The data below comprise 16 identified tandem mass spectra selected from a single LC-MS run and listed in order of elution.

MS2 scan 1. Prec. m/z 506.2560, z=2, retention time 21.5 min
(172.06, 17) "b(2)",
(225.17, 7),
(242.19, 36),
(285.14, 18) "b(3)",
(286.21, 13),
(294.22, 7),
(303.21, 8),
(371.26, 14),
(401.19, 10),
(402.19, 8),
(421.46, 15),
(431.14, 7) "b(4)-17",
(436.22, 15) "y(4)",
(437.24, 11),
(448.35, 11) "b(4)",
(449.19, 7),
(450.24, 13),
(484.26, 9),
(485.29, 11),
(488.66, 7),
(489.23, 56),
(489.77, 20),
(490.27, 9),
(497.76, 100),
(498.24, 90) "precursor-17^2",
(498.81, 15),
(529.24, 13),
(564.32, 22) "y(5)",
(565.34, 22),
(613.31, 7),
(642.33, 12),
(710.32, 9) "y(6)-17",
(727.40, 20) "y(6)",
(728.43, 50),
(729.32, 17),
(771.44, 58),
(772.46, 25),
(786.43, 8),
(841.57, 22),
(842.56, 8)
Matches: {"GNLYQTTSK": 0.99}
Chemical formula: C43H70N12O16
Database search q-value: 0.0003
Source protein: Ciliary microtubule inner protein 2A-C-like domain-containing protein (AB1Y20_002407, A0AB34JB08)
Location: 507-515
Organism: Prymnesium parvum

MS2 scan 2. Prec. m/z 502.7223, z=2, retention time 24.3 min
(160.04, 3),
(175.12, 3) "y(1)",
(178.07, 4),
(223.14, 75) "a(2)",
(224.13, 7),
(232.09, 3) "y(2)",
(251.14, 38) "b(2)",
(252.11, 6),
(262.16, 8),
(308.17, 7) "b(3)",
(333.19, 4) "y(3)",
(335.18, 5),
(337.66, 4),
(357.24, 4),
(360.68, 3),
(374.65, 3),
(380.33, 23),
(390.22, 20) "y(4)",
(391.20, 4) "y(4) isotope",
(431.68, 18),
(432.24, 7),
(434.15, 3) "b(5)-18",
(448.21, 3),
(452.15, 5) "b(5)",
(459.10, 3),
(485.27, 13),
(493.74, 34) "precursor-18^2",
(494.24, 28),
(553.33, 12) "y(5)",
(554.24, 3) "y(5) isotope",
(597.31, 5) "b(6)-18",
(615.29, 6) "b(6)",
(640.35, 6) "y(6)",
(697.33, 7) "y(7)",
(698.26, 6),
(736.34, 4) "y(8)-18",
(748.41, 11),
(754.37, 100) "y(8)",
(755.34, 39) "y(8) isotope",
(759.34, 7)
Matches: {"SYGGSYGTGR": 0.99}
Chemical formula: C42H61N13O16
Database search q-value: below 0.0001
Source protein: Uncharacterized protein (AB1Y20_017270, A0AB34JK02)
Location: 369-378
Organism: Prymnesium parvum

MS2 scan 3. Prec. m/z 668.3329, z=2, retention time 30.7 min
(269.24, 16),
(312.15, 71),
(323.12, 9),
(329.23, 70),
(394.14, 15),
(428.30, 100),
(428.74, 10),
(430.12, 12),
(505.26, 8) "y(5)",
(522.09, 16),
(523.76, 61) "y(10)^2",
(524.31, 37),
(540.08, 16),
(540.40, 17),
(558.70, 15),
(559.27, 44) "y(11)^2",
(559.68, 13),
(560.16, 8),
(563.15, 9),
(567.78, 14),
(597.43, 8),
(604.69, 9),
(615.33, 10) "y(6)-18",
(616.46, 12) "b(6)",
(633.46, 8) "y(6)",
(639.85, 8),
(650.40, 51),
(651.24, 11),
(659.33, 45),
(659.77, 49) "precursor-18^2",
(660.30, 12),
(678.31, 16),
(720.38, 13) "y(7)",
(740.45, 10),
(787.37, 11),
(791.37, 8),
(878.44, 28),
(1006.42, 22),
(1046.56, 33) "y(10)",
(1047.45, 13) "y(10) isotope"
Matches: {"AFAPTQSQTSAAR": 0.90}
Chemical formula: C56H90N18O20
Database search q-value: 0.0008
Source protein: PKZILLA-2 giant polyketide synthase (PKZILLA-2, A0AB34JL72)
Location: 16669-16681
Organism: Prymnesium parvum

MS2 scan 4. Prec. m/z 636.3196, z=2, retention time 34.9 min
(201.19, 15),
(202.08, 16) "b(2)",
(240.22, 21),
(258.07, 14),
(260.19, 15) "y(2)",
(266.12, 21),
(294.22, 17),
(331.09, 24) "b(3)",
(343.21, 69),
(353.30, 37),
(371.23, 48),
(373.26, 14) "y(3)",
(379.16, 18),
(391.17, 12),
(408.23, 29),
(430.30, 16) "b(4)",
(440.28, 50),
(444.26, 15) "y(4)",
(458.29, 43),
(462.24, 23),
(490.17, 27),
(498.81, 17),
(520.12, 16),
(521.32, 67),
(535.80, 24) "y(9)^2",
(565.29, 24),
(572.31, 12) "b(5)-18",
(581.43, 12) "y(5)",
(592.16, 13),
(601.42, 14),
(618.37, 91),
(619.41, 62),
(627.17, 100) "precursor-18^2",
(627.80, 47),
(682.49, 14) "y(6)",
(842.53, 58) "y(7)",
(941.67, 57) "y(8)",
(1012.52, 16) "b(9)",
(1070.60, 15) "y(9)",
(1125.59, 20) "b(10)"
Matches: {"NSEVC[+57.0215]THALLK": 0.99}
Chemical formula: C53H90N16O18S
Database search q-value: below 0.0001
Source protein: PSI-F (AB1Y20_001392, A0AB34KCF5)
Location: 131-141
Organism: Prymnesium parvum

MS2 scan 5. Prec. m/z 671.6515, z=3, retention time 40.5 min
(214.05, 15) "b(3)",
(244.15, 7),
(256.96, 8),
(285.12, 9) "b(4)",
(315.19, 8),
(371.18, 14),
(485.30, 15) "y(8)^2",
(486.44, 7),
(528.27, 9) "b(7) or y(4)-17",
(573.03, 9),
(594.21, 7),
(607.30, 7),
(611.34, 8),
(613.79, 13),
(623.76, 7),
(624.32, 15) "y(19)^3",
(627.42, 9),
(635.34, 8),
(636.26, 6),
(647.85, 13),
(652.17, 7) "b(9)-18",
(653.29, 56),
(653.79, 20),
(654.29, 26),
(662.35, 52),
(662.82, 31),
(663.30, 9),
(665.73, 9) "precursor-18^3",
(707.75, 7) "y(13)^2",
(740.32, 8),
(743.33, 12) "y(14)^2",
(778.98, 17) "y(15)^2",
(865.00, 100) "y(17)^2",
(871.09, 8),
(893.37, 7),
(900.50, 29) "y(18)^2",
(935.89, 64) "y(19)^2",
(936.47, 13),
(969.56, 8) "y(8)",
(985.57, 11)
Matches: {"AAAAGDAAASDATPPDDEIKR": 0.90}
Chemical formula: C82H133N25O34
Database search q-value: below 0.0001
Source protein: Endoplasmic reticulum transmembrane protein (AB1Y20_020996, A0AB34JIE7)
Location: 163-183
Organism: Prymnesium parvum

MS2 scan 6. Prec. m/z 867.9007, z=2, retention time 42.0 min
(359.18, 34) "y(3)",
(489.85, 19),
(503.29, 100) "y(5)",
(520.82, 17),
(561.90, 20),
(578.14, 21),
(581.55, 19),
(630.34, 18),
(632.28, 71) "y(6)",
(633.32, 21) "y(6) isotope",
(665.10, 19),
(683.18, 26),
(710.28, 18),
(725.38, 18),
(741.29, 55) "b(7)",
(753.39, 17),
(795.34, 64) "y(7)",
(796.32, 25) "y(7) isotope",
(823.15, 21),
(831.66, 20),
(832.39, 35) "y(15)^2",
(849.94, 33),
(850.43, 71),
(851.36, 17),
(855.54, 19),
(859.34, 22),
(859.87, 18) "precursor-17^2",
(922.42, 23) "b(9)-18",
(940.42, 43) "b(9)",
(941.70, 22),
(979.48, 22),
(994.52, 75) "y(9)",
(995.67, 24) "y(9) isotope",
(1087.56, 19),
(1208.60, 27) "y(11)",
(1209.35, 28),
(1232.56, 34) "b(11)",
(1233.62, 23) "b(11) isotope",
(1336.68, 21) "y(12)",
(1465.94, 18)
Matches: {"AAQQQDVQAYESGPSR": 0.99}
Chemical formula: C71H111N23O28
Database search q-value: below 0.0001
Source protein: Peroxin-5 (AB1Y20_000450, A0AB34K6H2)
Location: 408-423
Organism: Prymnesium parvum

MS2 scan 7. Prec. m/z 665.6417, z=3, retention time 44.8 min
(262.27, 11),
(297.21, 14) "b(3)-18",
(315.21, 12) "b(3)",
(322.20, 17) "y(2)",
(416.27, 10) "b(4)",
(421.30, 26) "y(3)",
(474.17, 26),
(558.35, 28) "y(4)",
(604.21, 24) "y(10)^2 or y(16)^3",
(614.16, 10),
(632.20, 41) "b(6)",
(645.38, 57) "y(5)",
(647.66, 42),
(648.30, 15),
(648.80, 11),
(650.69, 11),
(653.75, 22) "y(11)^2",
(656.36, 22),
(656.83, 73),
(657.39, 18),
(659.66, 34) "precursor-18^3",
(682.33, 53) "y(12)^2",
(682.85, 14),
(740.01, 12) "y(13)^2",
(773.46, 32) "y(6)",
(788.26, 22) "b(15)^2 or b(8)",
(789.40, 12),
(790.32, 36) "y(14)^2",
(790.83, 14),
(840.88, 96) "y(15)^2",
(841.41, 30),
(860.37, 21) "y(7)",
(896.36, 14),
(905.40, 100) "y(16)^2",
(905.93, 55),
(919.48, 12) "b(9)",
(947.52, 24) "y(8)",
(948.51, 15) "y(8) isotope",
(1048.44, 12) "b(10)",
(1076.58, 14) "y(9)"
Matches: {"GKETTDGVMESSQSHVFR": 0.99}
Chemical formula: C82H131N25O31S
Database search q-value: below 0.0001
Source protein: ornithine carbamoyltransferase (AB1Y20_003734, A0AB34J7E8)
Location: 302-319
Organism: Prymnesium parvum

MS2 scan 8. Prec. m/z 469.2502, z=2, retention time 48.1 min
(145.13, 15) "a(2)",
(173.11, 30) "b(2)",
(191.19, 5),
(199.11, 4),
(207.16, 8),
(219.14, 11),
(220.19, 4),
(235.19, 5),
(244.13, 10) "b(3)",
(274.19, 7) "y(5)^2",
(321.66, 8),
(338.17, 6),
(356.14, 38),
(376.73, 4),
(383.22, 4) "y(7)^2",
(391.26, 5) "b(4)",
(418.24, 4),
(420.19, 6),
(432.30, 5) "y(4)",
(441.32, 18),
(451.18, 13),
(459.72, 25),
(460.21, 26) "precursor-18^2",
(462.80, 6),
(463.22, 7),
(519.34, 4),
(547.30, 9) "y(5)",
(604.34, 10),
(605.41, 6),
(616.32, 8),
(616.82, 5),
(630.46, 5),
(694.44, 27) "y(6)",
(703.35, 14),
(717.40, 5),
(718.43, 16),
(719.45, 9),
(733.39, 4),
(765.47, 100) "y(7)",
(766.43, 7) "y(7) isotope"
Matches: {"TAAFDSVVK": 0.99}
Chemical formula: C42H68N10O14
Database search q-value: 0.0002
Source protein: non-specific serine/threonine protein kinase (AB1Y20_013329, A0AB34IN07)
Location: 99-107
Organism: Prymnesium parvum

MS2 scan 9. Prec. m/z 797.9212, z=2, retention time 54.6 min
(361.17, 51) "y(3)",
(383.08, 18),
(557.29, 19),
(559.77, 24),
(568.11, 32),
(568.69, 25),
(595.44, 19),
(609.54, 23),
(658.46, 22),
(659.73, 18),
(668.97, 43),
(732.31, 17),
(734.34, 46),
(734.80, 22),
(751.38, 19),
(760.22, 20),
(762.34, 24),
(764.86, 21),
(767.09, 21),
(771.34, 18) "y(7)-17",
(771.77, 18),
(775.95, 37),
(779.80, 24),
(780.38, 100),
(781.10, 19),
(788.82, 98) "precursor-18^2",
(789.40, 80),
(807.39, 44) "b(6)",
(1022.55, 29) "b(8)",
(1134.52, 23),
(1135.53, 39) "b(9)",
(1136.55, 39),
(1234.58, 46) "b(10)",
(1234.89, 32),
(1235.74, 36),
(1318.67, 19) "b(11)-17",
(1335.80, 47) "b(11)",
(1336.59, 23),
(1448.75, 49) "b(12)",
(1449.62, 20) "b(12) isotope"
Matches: {"TYREQEQSLVTLK": 0.99}
Chemical formula: C69H115N19O24
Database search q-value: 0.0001
Source protein: 60S ribosomal protein L7 (AB1Y20_013660, A0AB34IG56)
Location: 50-62
Organism: Prymnesium parvum

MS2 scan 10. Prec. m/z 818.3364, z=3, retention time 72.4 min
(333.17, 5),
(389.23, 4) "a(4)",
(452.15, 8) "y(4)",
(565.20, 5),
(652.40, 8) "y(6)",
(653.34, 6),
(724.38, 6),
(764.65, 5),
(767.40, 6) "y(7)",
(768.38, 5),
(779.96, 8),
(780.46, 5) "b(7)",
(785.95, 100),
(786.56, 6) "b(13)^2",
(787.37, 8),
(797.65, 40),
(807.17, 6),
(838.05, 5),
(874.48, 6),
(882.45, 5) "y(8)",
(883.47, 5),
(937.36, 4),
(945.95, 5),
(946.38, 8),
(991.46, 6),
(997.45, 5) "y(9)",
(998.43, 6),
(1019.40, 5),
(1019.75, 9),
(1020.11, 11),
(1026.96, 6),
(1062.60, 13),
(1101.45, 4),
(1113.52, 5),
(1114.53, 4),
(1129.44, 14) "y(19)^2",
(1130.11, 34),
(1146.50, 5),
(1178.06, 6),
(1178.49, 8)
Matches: {"VPGYFTDRM[+15.9949]EEDDDDAEFGTK": 0.90}
Chemical formula: C104H149N25O42S
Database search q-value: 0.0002
Source protein: K Homology domain-containing protein (AB1Y20_008701, A0AB34IT52)
Location: 185-205
Organism: Prymnesium parvum

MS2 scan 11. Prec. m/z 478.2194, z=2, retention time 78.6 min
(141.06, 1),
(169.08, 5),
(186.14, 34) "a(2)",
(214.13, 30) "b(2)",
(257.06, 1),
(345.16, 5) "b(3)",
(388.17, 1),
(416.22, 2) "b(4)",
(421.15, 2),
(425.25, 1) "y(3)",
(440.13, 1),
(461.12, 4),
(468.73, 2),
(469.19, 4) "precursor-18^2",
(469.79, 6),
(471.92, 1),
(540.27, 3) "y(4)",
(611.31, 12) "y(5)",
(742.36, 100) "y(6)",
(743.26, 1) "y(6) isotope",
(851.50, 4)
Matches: {"NVMADFMK": 0.99}
Chemical formula: C41H66N10O12S2
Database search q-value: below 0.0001
Source protein: magnesium chelatase (AB1Y20_016567, A0AB34ICV3)
Location: 207-214
Organism: Prymnesium parvum

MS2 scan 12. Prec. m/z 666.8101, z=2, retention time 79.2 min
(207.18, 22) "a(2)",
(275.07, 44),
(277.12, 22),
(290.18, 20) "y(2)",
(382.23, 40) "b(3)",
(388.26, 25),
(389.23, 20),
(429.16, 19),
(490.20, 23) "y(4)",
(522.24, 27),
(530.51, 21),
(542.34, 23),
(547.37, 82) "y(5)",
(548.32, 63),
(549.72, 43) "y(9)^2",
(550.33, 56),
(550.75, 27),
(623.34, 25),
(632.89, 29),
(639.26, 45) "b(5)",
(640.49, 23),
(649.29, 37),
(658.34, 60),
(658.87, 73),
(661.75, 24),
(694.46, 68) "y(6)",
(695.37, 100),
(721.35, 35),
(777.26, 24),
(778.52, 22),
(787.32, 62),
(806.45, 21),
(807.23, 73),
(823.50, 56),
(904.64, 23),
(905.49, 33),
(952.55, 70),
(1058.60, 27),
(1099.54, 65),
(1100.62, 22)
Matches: {"AYFEQFGTVDR": 0.98}
Chemical formula: C61H85N15O19
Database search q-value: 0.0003
Source protein: RRM domain-containing protein (AB1Y20_017576, A0AB34JPF0)
Location: 65-75
Organism: Prymnesium parvum

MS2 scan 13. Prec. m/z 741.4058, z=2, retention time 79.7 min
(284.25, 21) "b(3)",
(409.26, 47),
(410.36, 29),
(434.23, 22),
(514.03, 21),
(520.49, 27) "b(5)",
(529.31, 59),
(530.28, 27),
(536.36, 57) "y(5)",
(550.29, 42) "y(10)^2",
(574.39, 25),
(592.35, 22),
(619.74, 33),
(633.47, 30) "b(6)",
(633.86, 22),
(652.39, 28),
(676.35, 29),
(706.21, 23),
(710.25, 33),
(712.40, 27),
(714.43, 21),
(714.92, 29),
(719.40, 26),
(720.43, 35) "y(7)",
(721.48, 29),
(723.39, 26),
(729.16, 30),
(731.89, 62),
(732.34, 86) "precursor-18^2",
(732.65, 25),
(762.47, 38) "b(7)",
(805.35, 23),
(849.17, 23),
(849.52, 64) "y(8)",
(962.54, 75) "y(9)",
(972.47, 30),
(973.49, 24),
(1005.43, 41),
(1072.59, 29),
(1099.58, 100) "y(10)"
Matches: {"IGIVHLEALASC[+57.0215]AK": 0.90}
Chemical formula: C65H112N18O19S
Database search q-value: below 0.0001
Source protein: Inositol 2-dehydrogenase (AB1Y20_004409, A0AB34IW94)
Location: 50-63
Organism: Prymnesium parvum

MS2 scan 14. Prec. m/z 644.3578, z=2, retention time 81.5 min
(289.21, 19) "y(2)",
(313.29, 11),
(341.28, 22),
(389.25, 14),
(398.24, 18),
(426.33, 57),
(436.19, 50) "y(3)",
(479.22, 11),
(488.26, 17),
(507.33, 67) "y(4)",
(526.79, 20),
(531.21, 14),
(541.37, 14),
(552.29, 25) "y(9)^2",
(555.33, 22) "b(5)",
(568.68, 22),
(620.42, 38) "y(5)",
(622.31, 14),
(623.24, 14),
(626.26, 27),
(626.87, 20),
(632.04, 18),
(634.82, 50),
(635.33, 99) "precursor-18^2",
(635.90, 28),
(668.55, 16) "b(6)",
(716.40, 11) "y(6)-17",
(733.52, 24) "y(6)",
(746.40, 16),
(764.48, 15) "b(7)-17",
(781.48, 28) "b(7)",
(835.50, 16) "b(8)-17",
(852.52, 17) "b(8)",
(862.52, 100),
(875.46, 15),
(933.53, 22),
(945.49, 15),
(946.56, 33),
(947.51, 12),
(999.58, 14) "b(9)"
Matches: {"ALNQQLLAFNR": 0.99}
Chemical formula: C57H94N18O16
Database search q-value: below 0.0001
Source protein: Kinesin motor domain-containing protein (AB1Y20_003997, A0AB34J6L1)
Location: 286-296
Organism: Prymnesium parvum

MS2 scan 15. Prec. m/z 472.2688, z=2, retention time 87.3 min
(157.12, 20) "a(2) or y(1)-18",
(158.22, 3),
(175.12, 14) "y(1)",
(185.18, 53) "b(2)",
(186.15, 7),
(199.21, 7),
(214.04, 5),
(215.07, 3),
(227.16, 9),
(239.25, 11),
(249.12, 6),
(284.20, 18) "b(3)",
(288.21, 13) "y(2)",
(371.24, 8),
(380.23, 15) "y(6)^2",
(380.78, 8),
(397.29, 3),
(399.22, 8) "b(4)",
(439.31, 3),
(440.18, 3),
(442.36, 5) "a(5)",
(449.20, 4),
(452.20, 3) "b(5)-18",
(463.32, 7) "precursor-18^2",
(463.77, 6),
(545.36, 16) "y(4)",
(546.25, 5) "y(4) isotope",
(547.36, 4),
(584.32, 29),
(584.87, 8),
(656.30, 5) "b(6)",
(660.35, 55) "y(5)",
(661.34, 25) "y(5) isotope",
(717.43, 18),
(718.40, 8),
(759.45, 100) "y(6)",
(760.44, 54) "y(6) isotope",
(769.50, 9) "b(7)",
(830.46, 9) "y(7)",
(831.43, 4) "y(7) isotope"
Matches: {"LAVDAWLR": 0.99}
Chemical formula: C44H70N12O11
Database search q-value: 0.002
Source protein: NADH dehydrogenase (AB1Y20_017189, A0AB34ICW0)
Location: 369-376
Organism: Prymnesium parvum

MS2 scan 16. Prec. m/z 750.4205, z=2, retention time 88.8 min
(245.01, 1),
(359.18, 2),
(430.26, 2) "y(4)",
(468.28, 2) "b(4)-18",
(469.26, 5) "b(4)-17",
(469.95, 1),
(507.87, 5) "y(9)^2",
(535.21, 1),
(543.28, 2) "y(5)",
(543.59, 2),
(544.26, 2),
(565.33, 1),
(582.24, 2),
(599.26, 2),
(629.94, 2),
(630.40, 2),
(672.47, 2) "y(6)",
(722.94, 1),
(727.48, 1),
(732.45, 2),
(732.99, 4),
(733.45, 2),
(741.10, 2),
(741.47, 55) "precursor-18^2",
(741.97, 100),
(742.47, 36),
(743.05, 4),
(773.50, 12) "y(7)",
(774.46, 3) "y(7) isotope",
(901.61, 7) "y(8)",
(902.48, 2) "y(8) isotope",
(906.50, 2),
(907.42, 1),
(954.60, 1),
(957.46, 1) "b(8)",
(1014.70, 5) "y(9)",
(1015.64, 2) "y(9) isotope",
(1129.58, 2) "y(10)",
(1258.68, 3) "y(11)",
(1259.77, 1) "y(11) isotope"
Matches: {"QLEDLKTELAALR": 0.99}
Chemical formula: C65H114N18O22
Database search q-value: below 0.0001
Source protein: 60S ribosomal protein L35 (AB1Y20_022697, A0AB34JJK4)
Location: 19-31
Organism: Prymnesium parvum

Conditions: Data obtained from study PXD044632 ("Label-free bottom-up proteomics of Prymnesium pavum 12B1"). The sample derives from Prymnesium parvum. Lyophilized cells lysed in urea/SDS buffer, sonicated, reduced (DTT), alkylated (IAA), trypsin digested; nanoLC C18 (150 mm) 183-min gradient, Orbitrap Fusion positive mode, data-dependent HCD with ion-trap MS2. Experimental condition: strain: 12B1; material: lyophilized cell pellet; extract: tryptic peptides (urea/SDS lysate). The digest was prepared with trypsin. Fragmentation was carried out by CID, with Orbitrap Fusion as the instrument. Fragment tolerance: 0.5 m/z.